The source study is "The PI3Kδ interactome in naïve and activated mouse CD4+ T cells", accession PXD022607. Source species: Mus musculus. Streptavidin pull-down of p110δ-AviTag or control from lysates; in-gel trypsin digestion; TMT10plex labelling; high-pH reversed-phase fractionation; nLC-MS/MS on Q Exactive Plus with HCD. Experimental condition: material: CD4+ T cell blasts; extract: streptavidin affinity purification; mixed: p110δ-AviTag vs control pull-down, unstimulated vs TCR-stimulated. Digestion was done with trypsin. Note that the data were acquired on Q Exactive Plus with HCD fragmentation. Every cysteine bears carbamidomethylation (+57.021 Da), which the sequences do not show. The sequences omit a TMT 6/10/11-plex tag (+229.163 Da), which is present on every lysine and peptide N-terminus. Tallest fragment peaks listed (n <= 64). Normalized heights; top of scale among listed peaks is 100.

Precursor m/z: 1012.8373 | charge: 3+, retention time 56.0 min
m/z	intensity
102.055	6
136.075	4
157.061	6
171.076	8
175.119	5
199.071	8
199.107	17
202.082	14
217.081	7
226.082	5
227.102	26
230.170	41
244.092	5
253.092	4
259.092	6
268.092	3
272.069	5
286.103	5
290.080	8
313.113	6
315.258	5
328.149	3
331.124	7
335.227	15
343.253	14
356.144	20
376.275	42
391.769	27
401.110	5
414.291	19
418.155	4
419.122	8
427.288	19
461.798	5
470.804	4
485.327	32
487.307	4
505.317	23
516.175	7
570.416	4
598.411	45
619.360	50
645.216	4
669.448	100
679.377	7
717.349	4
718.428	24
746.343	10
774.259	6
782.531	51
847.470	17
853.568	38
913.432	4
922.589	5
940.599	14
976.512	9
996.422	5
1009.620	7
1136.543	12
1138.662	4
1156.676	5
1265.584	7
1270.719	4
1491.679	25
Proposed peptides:
#1 LAALALASSENSSTPEECEEVNEK (confidence 99%)
Mods: only the fixed ones | Elemental formula: C121[13C]8H212N30[15N]2O49S | Monoisotopic mass: 3035.5011 Da | Matched intensity: 86% | Cleavages seen: 19 of 23 | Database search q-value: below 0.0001 | From protein: Nucleolar protein 56 (Nop56, Q9D6Z1) | Residues: 454-477 | Order not shown by the fragments: S9-E10, S12-T14, P15-E16
Marked peaks: y1 = 376.275, y2 = 505.317, y3 = 619.360, y4 = 718.428, y5 = 847.470, y6 = 976.512, y7 = 1136.543, y8 = 1265.584, y10 = 1491.679, y10++ = 746.343, b1 = 343.253, b2 = 414.291, b3 = 485.327, b4 = 598.411, b5 = 669.448, b6 = 782.531, b7 = 853.568, b8 = 940.599, b10 = 1156.676, b11 = 1270.719, y2-H2O = 487.307, b8-H2O = 922.589, b9-H2O = 1009.620, b10-H2O = 1138.662, a1 = 315.258, a4 = 570.416, int(SE-H2O) = 199.071, int(TP) = 199.107, int(NS) = 202.082, int(SE) = 217.081, int(EN-H2O) = 226.082, int(PE) = 227.102, int(EN) = 244.092, int(EE) = 259.092, int(EC-H2O) = 272.069, int(EC) = 290.080, int(SEN-H2O) = 313.113, int(TPE) = 328.149, int(SEN) = 331.124, int(PEE) = 356.144, int(EEC-H2O) = 401.110, int(SSEN) = 418.155, int(EEC) = 419.122, int(PEEC) = 516.175, int(PEECE) = 645.216, int(PEECEE) = 774.259, Imm-E = 102.055, whole tag = 230.170